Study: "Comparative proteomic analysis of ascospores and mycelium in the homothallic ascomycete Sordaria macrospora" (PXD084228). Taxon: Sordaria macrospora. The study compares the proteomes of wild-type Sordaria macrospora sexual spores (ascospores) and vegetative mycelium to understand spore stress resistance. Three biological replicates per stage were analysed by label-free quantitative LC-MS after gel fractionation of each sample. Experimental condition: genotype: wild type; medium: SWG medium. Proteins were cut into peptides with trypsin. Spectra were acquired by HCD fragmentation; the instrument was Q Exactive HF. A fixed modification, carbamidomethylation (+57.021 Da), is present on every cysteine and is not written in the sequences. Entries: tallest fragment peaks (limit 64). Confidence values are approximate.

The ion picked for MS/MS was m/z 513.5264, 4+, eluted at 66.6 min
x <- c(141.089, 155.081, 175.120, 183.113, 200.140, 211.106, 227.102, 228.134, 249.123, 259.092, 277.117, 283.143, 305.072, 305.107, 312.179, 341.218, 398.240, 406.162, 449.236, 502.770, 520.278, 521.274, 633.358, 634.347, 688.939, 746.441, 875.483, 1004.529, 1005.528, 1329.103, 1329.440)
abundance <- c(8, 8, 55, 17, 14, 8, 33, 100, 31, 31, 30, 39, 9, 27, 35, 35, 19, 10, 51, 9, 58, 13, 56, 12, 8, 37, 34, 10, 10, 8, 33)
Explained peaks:
* 228.134 = b2
* 520.278 = y4
* 633.358 = y5
* 175.120 = y1
* 449.236 = y3
* 746.441 = y6
* 312.179 = y2
* 341.218 = b3
* 875.483 = y7
* 227.102 = internal PE
* 249.123 = internal FE-28
* 259.092 = internal EE
* 277.117 = internal FE
* 398.240 = internal NILG
* 200.140 = a2
* 1005.528 = y8 M+1
* 1004.529 = y8
* 406.162 = internal FEE
* 502.770 = y8^2
* 155.081 = internal GP
* 211.106 = b2-17
Best candidate: INILGPEYFEELLAHHR
Match probability: 99%
Other possibilities: none found
Chemical formula: C95H143N25O26
Precursor mass error: +6.3 ppm
Bonds covered: 10 of 16
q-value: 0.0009
Taxon: Sordaria macrospora
Observed mass: 2050.076 Da
Stretches of unproven order: I1-N2, L4-F9